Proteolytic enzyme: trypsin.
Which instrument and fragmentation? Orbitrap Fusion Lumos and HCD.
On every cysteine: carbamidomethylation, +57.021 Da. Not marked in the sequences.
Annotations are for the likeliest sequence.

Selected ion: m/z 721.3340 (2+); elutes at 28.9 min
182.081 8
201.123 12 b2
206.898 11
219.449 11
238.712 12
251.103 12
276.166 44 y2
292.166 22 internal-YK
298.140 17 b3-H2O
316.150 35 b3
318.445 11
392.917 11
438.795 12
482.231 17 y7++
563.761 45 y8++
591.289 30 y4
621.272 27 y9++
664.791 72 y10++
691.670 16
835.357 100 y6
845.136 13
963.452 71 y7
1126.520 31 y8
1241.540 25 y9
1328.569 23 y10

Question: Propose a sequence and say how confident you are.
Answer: ISDYKDEWETR (almost certain)

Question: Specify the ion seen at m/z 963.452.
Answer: What appears at m/z 963.452 is y7, namely the last 7 residues (KDEWETR), charge 1+.

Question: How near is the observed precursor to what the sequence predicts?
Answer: Expected m/z 721.3333; deviation +0.9 ppm.

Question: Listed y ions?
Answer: y2, y4, y6, y7, y8, y9 and y10.

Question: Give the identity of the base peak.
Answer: The peak at m/z 835.357 comes from y6, that is, the last 6 residues (DEWETR), charge 1+.